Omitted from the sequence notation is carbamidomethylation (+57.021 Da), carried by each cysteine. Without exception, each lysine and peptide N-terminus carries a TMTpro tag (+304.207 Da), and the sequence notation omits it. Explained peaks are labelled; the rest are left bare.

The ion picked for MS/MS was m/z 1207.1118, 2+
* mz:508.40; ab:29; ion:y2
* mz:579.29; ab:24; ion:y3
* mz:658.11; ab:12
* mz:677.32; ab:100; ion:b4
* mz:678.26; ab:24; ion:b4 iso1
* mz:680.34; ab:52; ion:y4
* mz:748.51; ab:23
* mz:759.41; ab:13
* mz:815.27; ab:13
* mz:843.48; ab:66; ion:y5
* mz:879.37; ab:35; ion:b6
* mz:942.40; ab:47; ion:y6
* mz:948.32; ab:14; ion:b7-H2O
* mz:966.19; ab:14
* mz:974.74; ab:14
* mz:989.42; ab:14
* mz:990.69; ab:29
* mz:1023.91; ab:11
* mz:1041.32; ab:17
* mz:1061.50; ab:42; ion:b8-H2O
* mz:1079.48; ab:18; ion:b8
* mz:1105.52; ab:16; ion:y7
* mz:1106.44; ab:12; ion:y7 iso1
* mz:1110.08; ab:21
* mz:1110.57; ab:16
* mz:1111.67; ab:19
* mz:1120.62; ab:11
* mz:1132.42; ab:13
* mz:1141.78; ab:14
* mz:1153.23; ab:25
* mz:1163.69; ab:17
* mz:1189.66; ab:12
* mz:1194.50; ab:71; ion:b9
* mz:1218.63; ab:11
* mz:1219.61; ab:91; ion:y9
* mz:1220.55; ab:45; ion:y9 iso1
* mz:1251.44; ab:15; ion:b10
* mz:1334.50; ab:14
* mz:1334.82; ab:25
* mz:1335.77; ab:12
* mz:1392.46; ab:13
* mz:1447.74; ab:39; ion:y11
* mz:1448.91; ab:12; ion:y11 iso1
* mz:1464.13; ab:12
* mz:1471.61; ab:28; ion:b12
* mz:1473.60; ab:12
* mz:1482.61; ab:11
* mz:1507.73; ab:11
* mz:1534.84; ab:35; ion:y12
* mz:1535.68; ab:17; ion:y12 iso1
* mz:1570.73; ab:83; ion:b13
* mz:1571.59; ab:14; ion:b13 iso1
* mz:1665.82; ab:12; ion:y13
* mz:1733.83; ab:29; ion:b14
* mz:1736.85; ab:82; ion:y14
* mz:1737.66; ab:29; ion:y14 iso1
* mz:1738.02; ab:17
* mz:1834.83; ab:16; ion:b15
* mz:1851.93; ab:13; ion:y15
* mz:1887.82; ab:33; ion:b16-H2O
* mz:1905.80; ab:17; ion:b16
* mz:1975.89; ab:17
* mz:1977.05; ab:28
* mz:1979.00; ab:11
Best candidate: GEADAMSLDGGYVYTAGK (99%)
Calculated mass: 2412.2128 Da
Precursor neutral mass: 2412.209 Da
Stretches of unproven order: G1-A3, G17-K18

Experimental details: Sampled organism(s): Macaca mulatta. The sample: run type: fraction series; material: seminal fluid; mixed conditions: pre-THC, moderate THC, heavy THC and post-discontinuation samples plus pooled reference. The protease used was trypsin. Data were collected on Orbitrap Fusion. Fragment tolerance: 0.5 m/z.